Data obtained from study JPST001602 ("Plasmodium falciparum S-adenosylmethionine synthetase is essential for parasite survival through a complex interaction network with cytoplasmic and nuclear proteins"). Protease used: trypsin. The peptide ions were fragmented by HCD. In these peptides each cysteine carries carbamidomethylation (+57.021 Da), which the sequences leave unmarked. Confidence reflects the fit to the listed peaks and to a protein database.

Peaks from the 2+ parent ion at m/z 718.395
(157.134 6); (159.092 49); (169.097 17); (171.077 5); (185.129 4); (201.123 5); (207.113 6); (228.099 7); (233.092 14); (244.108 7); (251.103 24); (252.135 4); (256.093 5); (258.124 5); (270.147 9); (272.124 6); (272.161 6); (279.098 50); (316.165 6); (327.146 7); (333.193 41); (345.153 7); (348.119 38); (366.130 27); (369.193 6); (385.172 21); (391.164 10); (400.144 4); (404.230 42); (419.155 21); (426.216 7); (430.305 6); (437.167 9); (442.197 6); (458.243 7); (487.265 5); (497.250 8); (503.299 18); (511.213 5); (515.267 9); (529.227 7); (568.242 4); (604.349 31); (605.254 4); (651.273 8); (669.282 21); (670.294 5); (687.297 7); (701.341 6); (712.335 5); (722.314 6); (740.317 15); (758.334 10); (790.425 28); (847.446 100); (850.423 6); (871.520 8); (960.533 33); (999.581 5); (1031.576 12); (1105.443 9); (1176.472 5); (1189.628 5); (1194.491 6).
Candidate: TSTFQNEVVGLLK 90%
Modifications: none
Molecular formula: C64H106N16O21
Calculated mass: 1434.7718 Da
Matched intensity: 3%
Bond coverage: 3 of 12
Order not fixed by the main ion series: T1-F4, N6-V9, G10-K13
Peak identities: 430.305: y4, 871.520: y8, 999.581: y9, 171.077: b2-H2O, 272.124: b3-H2O
Likely co-fragmented peptide: YDSAPATDGSGTALGWTVAWK, 3+, precursor 718.68. Ions: 279.098: b2, 333.193: y2, 366.130: b3, 404.230: y3, 437.167: b4, 503.299: y4, 604.349: y5, 605.254: b6, 790.425: y6, 847.446: y7, 960.533: y8, 1194.491: b13